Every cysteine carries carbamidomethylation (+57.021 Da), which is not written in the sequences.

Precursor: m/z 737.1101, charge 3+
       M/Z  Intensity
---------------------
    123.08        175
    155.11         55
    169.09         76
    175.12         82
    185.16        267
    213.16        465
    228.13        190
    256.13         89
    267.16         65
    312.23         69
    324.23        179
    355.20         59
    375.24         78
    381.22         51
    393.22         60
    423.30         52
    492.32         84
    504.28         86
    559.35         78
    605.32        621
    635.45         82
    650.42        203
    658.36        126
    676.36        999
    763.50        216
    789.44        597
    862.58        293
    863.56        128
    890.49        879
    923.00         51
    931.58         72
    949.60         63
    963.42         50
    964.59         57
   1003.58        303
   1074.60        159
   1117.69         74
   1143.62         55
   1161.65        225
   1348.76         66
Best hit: LVVQPLLVSVSALTLATETVR
Probability: 0.99
Mods: none; Chemical formula: C100H177N25O30; Monoisotopic mass: 2208.3093 Da; Error: -0.4 ppm; Source protein: T-complex protein 1 subunit delta (CCT4, P50991); Protein positions: 507-527; Protein's organism: Homo sapiens; Order taken from the database: L1-V2, Q4-L6, T19-V20
Assignments: y6 676.36; y8 890.49; y5 605.32; y7 789.44; b2 213.16; y9 1003.58; b8 862.58; a2 185.16; y11 1161.65; b7 763.50; b6 650.42; int. VQ 228.13; int. PLL 324.23; y10 1074.60; y4 504.28; y1 175.12; y3 375.24; b11-18 1117.69; b3 312.23; b9 949.60; y11-18 1143.62; int. PLLV 423.30

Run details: The sample under study is from Homo sapiens. Sample conditions: run type: fraction series; strain: HEK293; material: cells; fraction: 15. Fragmentation: HCD.